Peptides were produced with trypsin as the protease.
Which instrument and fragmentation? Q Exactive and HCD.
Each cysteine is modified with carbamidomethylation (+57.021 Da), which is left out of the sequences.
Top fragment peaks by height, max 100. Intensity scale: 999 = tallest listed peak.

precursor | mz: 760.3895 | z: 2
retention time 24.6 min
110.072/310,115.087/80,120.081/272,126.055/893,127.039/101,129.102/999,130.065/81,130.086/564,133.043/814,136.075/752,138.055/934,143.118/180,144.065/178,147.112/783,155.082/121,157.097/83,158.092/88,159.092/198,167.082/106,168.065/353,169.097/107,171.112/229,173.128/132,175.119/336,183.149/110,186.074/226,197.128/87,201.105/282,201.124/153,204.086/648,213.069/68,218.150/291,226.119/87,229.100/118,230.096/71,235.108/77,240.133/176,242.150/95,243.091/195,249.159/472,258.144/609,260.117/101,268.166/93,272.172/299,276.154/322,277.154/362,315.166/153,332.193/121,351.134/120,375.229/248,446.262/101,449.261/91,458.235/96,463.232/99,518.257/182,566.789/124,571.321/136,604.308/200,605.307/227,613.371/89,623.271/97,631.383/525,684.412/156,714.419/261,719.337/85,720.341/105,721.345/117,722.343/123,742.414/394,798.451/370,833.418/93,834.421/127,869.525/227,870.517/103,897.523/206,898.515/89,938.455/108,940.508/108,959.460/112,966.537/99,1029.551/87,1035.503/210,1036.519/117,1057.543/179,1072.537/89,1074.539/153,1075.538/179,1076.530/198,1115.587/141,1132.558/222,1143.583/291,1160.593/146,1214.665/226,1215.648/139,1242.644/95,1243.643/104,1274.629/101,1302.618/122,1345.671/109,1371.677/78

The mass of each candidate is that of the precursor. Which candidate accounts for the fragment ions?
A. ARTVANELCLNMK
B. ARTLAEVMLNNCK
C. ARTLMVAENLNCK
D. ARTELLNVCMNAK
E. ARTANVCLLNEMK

D (ARTELLNVCMNAK). Per candidate, the matched b and y ions number 2 for A, 1 for B, 1 for C, 14 for D and 2 for E.

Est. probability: 0.99
Peak assignments:
147.112  y_1
218.150  y_2
332.193  y_3
463.232  y_4
623.271  y_5
722.343  y_6
458.235  b_4
571.321  b_5
684.412  b_6
798.451  b_7
897.523  b_8
449.261  b_8²⁺
1057.543  b_9
1302.618  b_11
129.102  y_1-H2O
130.086  y_1-NH3
201.124  y_2-NH3
315.166  y_3-NH3
1274.629  y_11-H2O
869.525  a_8
1029.551  a_9
133.043  imm C(cam)